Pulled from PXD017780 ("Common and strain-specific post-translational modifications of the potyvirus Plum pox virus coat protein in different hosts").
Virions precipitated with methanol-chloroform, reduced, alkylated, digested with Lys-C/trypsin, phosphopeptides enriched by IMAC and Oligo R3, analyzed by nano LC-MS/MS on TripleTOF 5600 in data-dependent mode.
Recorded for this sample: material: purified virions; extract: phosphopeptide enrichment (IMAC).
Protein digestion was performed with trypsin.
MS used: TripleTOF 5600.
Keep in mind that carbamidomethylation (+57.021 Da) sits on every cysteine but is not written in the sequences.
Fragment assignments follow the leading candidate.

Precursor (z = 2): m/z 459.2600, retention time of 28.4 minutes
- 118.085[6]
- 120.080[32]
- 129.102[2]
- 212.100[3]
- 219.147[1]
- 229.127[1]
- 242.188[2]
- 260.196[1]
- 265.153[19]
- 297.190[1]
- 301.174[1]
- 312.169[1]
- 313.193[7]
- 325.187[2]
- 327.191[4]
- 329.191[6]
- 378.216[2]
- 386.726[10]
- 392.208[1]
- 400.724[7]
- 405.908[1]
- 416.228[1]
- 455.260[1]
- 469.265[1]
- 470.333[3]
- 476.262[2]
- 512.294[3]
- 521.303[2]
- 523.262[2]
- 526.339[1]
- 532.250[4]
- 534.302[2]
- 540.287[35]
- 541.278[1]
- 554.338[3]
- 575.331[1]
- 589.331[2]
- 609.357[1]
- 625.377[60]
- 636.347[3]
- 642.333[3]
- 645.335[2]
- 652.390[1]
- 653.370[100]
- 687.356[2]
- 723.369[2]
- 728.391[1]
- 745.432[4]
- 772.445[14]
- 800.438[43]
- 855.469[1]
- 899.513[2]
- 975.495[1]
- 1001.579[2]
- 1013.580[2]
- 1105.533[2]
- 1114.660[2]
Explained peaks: 118.085 y1+, 120.080 F immonium, 212.100 internal PN, 265.153 y2+, 312.169 b3-NH3+, 325.187 internal PNI, 327.191 b6++, 329.191 b3+, 392.208 b7-NH3++, 400.724 b7++, 512.294 a5+, 523.262 b5-NH3+, 540.287 b5+, 589.331 y5+, 625.377 a6+, 636.347 b6-NH3+, 653.370 b6+, 745.432 y6+, 772.445 a7+, 800.438 b7+
Sequence: ATRPNIFV
Probability correct: 98%
Modified residues: none; Chemical formula: C42H68N12O11; Calculated monoisotopic mass: 916.5131 Da; Precursor error: -8.3 ppm; Matched intensity: 82%; Bond coverage: 5 of 7; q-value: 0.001; Observed mass: 916.505 Da